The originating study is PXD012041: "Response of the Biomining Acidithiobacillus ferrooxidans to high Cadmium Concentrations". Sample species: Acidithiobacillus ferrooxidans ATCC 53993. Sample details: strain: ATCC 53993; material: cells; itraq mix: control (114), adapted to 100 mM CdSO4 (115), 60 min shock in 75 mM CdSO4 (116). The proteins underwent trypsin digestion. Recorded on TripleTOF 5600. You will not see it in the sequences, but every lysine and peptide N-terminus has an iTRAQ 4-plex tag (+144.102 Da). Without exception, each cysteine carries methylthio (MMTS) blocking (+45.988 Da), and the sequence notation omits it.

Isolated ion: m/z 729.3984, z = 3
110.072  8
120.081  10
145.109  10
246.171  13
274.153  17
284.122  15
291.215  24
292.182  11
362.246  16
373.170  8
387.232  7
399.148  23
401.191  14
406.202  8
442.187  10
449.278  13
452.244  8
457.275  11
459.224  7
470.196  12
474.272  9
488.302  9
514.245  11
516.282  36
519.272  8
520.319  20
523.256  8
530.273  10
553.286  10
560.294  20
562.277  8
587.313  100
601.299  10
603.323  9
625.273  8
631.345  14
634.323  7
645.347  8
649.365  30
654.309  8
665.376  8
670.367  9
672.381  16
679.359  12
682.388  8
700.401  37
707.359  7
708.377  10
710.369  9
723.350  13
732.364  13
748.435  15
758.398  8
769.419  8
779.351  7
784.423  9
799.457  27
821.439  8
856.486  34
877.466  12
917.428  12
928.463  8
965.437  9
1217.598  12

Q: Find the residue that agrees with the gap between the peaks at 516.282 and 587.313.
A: That is a gap of 71.031, so it matches alanine (A) (residue mass 71.037).

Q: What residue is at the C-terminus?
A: K = lysine.

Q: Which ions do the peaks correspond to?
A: 291.215: y1; 362.246: y2; 449.278: y3; 520.319: y4; 649.365: y5; 748.435: y6; 1217.598: y11; 274.153: b1; 387.232: b2; 516.282: b3; 587.313: b4; 700.401: b5; 799.457: b6; 856.486: b7; 631.345: y5-H2O; 682.388: b5-H2O; 284.122: int(PAD); 399.148: int(PADD); 145.109: cleaved tag

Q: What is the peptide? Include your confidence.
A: EIEAIVGLPADDAVEASAK (confidence 0.99)

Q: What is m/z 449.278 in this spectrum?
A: m/z 449.278: y3, the last 3 residues (SAK), charge 1+.